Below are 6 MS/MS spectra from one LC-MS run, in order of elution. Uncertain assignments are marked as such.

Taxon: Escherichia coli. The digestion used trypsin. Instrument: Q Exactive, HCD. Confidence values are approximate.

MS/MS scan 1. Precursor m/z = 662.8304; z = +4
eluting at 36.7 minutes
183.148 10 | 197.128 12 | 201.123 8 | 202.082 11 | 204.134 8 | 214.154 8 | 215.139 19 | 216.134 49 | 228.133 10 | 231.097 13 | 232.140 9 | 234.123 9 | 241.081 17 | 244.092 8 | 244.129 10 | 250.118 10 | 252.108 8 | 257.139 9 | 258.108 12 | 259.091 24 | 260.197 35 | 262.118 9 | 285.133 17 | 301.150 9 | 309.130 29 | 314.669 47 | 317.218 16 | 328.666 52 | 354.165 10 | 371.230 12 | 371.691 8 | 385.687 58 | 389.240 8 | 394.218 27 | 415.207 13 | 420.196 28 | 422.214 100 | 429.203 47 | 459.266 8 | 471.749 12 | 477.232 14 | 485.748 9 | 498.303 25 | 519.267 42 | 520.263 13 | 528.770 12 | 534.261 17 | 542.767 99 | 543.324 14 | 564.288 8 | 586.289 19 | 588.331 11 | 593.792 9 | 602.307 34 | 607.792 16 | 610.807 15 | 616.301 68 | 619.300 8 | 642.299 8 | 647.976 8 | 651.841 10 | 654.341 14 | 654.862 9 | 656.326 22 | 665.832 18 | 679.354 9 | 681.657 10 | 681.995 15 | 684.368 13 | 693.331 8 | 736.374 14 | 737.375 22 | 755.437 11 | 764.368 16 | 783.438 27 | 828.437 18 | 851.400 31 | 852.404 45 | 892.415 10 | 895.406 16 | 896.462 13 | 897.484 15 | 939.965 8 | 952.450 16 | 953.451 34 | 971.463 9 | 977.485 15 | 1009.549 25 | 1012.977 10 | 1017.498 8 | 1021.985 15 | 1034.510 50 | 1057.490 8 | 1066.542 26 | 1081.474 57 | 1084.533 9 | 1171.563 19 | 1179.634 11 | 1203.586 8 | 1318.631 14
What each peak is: 260.197: y2; 389.240: y3; 588.331: y5; 977.485: y10; 1034.510: y11; 1171.563: y12; 586.289: y12^2; 1318.631: y13; 896.462: y17^2; 939.965: y18^2; 309.130: b2; 422.214: b3; 519.267: b4; 656.326: b5; 328.666: b5^2; 385.687: b6^2; 429.203: b7^2; 485.748: b8^2; 1084.533: b9; 542.767: b9^2; 616.301: b10^2; 665.832: b11^2; 371.230: y3-H2O; 420.196: b7-H2O^2; 953.451: b8-NH3; 477.232: b8-NH3^2; 534.261: b9-NH3^2; 607.792: b10-NH3^2; 971.463: b18-H2O^2; 1021.985: b19-H2O^2; 1057.490: b20-H2O^2; 394.218: a3; 201.123: internal SL; 202.082: internal NS; 228.133: internal NL; 234.123: internal NF-CO; 252.108: internal HN; 257.139: internal FH-CO; 258.108: internal QE; 262.118: internal NF; 285.133: internal FH; 301.150: internal TAQ
Ranking:
* [Carbamidomethyl]-HNLPHNSLNFVFHGGSGSTAQEIK [60%]
* H[Carbamidomethyl]NLPHNSLNFVFHGGSGSTAQEIK [15%]
* something else [25%]

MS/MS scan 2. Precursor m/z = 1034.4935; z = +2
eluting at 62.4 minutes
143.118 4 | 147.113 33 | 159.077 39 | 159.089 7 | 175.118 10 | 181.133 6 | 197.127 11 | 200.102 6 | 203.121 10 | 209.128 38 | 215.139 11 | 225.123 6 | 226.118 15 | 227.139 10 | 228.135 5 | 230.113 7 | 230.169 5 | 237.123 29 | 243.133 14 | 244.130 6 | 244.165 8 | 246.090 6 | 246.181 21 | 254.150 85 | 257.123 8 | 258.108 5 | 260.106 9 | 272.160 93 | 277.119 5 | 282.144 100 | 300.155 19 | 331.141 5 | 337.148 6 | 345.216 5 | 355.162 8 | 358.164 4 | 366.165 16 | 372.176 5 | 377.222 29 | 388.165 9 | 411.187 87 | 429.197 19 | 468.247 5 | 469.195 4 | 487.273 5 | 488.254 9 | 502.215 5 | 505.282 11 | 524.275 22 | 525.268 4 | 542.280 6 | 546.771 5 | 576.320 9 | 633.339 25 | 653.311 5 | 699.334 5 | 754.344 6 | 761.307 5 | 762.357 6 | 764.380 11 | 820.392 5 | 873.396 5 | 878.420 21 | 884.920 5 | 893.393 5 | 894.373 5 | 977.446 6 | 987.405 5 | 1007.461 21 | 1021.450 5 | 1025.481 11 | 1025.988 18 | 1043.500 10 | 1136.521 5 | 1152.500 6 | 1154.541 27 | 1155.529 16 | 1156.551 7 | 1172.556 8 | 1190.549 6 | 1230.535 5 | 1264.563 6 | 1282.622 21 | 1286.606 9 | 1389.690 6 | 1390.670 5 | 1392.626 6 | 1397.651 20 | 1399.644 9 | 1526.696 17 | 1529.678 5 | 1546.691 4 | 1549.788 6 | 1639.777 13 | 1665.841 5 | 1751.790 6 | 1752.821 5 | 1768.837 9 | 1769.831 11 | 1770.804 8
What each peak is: 147.113: y1; 246.181: y2; 377.222: y3; 505.282: y4; 576.320: y5; 633.339: y6; 764.380: y7; 878.420: y8; 1007.461: y9; 1154.541: y10; 1282.622: y11; 1397.651: y12; 699.334: y12^2; 1526.696: y13; 1639.777: y14; 820.392: y14^2; 1768.837: y15; 884.920: y15^2; 300.155: b2; 429.197: b3; 542.280: b4; 1190.549: b9; 487.273: y4-H2O; 488.254: y4-NH3; 1136.521: y10-H2O; 1751.790: y15-NH3; 282.144: b2-H2O; 411.187: b3-H2O; 524.275: b4-H2O; 653.311: b5-H2O; 1043.500: b8-H2O; 1172.556: b9-H2O; 1286.606: b10-H2O; 1546.691: b13-NH3; 159.077: a1; 272.160: a2; 1025.481: precursor-H2O^2; 1025.988: precursor-NH3^2; 200.102: internal AQ; 215.139: internal IE-CO; 225.123: internal IE-H2O; 243.133: internal IE; 244.130: internal DK; 246.090: internal NM; 257.123: internal GAQ; 260.106: internal QM; 277.119: internal FE; 331.141: internal AQM; 372.176: internal ELE; 388.165: internal MGAQ; 1769.831: y15 13C
Ranking:
* E[Carbamidomethyl]IELEDKFENMGAQMVK [30%]
* [Carbamidomethyl]-EIELEDKFENMGAQMVK [20%]
* something else [50%]

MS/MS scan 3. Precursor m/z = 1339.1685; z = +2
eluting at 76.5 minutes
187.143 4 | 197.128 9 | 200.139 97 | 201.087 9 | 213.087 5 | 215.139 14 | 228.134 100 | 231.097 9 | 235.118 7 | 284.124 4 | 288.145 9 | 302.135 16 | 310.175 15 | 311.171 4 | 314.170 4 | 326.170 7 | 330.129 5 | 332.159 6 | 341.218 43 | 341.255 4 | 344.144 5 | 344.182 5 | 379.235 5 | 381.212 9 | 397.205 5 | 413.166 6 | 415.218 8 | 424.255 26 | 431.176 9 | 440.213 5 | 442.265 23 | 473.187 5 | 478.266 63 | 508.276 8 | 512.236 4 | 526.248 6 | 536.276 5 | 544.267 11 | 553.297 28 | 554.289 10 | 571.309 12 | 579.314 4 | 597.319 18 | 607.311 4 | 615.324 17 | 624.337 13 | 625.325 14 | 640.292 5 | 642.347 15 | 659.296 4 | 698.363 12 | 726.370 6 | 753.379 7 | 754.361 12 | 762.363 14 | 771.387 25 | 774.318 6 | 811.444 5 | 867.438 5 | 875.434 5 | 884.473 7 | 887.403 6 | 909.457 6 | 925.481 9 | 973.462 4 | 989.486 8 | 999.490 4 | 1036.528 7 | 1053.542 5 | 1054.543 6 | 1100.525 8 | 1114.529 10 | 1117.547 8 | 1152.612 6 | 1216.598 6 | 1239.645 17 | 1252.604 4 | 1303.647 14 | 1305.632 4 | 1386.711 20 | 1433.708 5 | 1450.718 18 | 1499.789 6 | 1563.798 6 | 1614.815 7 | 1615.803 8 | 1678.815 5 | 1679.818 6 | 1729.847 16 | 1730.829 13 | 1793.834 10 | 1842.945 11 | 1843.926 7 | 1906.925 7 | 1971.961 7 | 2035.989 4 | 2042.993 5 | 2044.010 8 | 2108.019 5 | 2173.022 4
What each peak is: 310.175: y2; 381.212: y3; 478.266: y4; 615.324: y5; 762.363: y6; 875.434: y7; 989.486: y8; 1117.547: y9; 1216.598: y10; 1303.647: y11; 1450.718: y12; 1563.798: y13; 1678.815: y14; 1793.834: y15; 1906.925: y16; 2035.989: y17; 228.134: b2; 341.218: b3; 442.265: b4; 571.309: b5; 642.347: b6; 771.387: b7; 884.473: b8; 999.490: b9; 1114.529: b10; 1100.525: b19^2; 698.363: y6-CH4SO; 811.444: y7-CH4SO; 925.481: y8-CH4SO; 1053.542: y9-CH4SO; 1152.612: y10-CH4SO; 1239.645: y11-CH4SO; 1386.711: y12-CH4SO; 1433.708: y12-NH3; 1499.789: y13-CH4SO; 1614.815: y14-CH4SO; 1729.847: y15-CH4SO; 1842.945: y16-CH4SO; 424.255: b4-H2O; 553.297: b5-H2O; 624.337: b6-H2O; 753.379: b7-H2O; 200.139: a2; 187.143: internal LT-CO; 197.128: internal LT-H2O; 201.087: internal EA; 213.087: internal TE-H2O; 215.139: internal LT; 231.097: internal TE; 235.118: internal HP; 284.124: internal TEA-H2O; 302.135: internal TEA; 314.170: internal AEL; 326.170: internal LTE-H2O; 330.129: internal EAE; 332.159: internal PAY; 344.144: internal LDD; 344.182: internal LTE; 415.218: internal LTEA; 431.176: internal TEAE; 473.187: internal ELDD; 1054.543: y9-CH4SO 13C; 1679.818: y14 13C
Ranking:
* [Carbamidomethyl]-GLLTEAELDDIFSVQNLM[Oxidation]HPAYK [75%]
* something else [25%]

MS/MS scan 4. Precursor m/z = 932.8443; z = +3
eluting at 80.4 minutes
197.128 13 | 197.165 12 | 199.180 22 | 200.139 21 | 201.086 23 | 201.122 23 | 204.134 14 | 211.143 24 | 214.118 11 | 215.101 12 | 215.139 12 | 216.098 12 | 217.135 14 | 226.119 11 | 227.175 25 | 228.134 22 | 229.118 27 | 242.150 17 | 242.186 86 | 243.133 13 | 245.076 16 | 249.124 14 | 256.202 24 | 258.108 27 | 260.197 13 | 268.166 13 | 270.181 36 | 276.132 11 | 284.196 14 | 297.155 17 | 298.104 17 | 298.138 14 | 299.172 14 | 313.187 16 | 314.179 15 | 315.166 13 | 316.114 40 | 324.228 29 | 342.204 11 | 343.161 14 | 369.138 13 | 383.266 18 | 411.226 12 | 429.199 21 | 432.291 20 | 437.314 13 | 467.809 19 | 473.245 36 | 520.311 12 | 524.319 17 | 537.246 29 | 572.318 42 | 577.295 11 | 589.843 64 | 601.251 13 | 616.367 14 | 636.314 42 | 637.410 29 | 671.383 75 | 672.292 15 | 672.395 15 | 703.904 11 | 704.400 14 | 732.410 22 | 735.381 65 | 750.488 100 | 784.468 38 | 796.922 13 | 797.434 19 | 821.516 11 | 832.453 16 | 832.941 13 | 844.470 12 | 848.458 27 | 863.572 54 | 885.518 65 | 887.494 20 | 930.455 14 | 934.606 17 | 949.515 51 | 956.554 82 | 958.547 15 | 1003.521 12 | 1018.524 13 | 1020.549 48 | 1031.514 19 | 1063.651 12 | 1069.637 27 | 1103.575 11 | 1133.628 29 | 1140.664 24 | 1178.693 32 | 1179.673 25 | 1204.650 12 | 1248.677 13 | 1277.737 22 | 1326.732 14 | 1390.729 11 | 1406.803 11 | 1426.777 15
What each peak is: 537.246: y4; 636.314: y5; 735.381: y6; 848.458: y7; 949.515: y8; 1020.549: y9; 1133.628: y10; 1204.650: y11; 1390.729: y13; 314.179: b3; 524.319: b5; 637.410: b6; 750.488: b7; 863.572: b8; 432.291: b8^2; 934.606: b9; 467.809: b9^2; 1063.651: b10; 1178.693: b11; 589.843: b11^2; 1277.737: b12; 1406.803: b13; 703.904: b13^2; 732.410: b14^2; 796.922: b15^2; 832.453: b16^2; 473.245: y4-CH4SO; 572.318: y5-CH4SO; 671.383: y6-CH4SO; 784.468: y7-CH4SO; 885.518: y8-CH4SO; 956.554: y9-CH4SO; 1003.521: y9-NH3; 1069.637: y10-CH4SO; 1326.732: y13-CH4SO; 297.155: b3-NH3; 258.108: internal GEA; 298.104: internal AED-H2O; 313.187: internal VVN; 315.166: internal VNT; 316.114: internal AED; 324.228: internal PLL; 429.199: internal IAED; 437.314: internal PLLI; 704.400: b13^2 13C
Ranking:
* AGK[Carbamidomethyl]PLLIIAEDVEGEALATLVVNTM[Oxidation]R [35%]
* [Carbamidomethyl]-AGKPLLIIAEDVEGEALATLVVNTM[Oxidation]R [25%]
* something else [40%]

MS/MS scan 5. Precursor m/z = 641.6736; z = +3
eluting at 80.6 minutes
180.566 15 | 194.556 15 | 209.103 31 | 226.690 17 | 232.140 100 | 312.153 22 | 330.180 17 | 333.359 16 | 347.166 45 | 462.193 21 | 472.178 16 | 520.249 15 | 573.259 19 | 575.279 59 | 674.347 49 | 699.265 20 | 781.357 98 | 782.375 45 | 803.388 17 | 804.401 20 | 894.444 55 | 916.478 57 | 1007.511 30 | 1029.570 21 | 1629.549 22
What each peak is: 232.140: y2; 347.166: y3; 462.193: y4; 575.279: y5; 674.347: y6; 803.388: y7; 916.478: y8; 209.103: b2; 520.249: b5; 781.357: b7; 894.444: b8; 312.153: internal PDV
Ranking:
* AHPDVFNILLQ[Deamidated]VLDDGR [99%]
Calculated monoisotopic mass: 1921.9898 Da; Error: +4.8 ppm; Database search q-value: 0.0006; Source protein: Chaperone protein ClpB (clpB, P63285); Location: 682-698

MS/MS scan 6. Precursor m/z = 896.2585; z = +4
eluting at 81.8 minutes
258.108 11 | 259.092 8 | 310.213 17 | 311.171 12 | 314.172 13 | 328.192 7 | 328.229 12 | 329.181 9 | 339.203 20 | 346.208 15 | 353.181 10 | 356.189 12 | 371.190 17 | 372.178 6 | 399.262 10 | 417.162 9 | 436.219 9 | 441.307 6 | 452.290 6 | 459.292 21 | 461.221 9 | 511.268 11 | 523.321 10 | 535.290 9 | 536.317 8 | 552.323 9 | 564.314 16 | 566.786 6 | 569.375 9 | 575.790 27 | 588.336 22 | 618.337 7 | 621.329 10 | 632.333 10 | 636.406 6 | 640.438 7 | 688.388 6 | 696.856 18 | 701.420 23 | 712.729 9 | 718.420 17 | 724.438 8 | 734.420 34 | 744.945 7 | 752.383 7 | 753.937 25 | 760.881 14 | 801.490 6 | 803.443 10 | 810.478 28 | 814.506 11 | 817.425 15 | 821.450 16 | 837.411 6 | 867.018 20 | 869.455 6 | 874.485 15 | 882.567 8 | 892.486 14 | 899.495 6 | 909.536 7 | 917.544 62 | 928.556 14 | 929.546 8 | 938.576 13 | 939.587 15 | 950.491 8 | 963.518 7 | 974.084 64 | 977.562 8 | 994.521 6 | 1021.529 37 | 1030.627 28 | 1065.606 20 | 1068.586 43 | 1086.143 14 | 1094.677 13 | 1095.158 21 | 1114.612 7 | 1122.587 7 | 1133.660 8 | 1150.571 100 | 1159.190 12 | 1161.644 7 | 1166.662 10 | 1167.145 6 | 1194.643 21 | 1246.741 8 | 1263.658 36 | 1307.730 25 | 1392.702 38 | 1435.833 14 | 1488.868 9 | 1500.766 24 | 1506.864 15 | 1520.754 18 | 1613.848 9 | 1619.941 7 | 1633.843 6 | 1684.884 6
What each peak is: 346.208: y3; 459.292: y4; 588.336: y5; 701.420: y6; 814.506: y7; 1065.606: y9; 1194.643: y10; 1307.730: y11; 1435.833: y12; 718.420: y12^2; 1506.864: y13; 753.937: y13^2; 1619.941: y14; 810.478: y14^2; 867.018: y15^2; 917.544: y16^2; 974.084: y17^2; 1030.627: y18^2; 314.172: b3; 564.314: b5; 311.171: b6^2; 734.420: b7; 821.450: b8; 892.486: b9; 1021.529: b10; 511.268: b10^2; 1150.571: b11; 575.790: b11^2; 1263.658: b12; 632.333: b12^2; 1392.702: b13; 696.856: b13^2; 1520.754: b14; 760.881: b14^2; 1633.843: b15; 817.425: b15^2; 329.181: y3-NH3; 1086.143: y19-NH3^2; 803.443: b8-H2O; 874.485: b9-H2O; 566.786: b11-H2O^2; 536.317: a5; 1122.587: a11; 258.108: internal EQ; 259.092: internal EE; 353.181: internal LEQ-H2O; 371.190: internal LEQ; 372.178: internal EEL; 399.262: internal TLIA; 417.162: internal SAEE; 441.307: internal LITL
Ranking:
* AEILHGISAEELEQLITLIAKLEHNIIELQAK isolated at M+2 [99%]
Calculated monoisotopic mass: 3578.9923 Da; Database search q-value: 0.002; Source protein: Transcriptional regulator SlyA (slyA, P0A8W3); Location: 112-143